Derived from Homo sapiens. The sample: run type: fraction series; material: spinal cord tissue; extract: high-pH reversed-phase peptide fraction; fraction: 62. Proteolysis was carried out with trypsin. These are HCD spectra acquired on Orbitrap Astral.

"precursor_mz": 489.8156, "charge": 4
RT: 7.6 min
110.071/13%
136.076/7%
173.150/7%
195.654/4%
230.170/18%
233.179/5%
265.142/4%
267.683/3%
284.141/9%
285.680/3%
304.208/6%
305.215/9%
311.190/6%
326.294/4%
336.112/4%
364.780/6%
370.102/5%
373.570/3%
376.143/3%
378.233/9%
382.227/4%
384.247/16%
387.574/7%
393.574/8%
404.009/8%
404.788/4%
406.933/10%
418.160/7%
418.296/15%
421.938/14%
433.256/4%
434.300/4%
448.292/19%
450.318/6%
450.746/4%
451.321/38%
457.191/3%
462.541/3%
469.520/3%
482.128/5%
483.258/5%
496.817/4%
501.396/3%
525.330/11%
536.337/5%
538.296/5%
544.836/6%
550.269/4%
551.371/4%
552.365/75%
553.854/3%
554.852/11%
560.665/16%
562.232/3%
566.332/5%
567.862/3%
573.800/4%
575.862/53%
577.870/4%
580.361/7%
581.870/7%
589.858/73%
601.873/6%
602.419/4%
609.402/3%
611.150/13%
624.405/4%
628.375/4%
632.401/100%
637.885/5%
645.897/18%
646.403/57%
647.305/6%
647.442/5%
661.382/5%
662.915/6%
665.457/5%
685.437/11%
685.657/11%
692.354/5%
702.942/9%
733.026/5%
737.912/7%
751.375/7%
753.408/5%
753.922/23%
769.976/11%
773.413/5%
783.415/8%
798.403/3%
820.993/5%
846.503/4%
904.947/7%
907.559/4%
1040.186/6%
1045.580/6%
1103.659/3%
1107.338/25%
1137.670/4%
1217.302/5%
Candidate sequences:
1) [TMTpro]-LLAHRPWLITK[TMTpro], probability 0.99
Molecular formula: C81[13C]14H156N20[15N]4O19 | Monoisotopic mass: 1955.2330 Da | Intensity explained: 34% | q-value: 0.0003 | Measured neutral mass: 1955.233 Da | Order not shown by the fragments: L2-A3, H4-R5
Explained peaks:
  451.321 y1
  552.365 y2
  665.457 y3
  769.976 y10++
  418.296 b1
  602.419 b3
  448.292 b5++
  496.817 b6++
  589.858 b7++
  393.574 b7+++
  646.403 b8++
  702.942 b9++
  267.683 y2-H2O++
  647.442 y3-H2O
  637.885 b8-NH3++
  110.071 imm(H)
  305.215 tag ion